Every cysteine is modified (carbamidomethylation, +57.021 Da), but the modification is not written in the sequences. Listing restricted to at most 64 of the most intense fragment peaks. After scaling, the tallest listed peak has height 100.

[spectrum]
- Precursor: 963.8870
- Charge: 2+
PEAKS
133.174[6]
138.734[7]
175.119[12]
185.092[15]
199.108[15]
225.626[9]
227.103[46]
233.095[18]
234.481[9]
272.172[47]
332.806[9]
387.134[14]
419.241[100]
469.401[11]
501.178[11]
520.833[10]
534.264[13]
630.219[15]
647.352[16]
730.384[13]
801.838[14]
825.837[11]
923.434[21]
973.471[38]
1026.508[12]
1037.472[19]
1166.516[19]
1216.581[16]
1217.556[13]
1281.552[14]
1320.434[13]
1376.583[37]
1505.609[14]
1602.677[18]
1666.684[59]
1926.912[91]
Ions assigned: 175.12 y(1), 272.17 y(2), 419.24 y(3), 534.26 y(4), 647.35 y(5), 923.43 y(7), 1037.47 y(8), 1166.52 y(9), 1666.68 y(13), 730.38 y(6)-CH4SO, 973.47 y(8)-CH4SO, 1376.58 y(11)-CH4SO, 1602.68 y(13)-CH4SO, 233.10 a(2), 199.11 int(PE-CO), 227.10 int(PE), 387.13 int(PEC), 501.18 int(PECN), 630.22 int(PECNE)
Best match: EMPECNENEM[Oxidation]LDFPR
Match confidence: firm
Chemical formula: C78H119N21O30S3; Calculated monoisotopic mass: 1925.7594 Da; Protein match: SPARC (LOC113493345, A0A7E5VFQ8); Protein positions: 182-196; Organism: Trichoplusia ni; Order not fixed by the main ion series: E1-M2, P3-N6, E9-M10

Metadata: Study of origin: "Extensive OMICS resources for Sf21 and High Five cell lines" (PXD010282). Organisms in this study: Spodoptera frugiperda and Trichoplusia ni. Protease used: trypsin. Note that fragments of known charge are reported as if singly charged.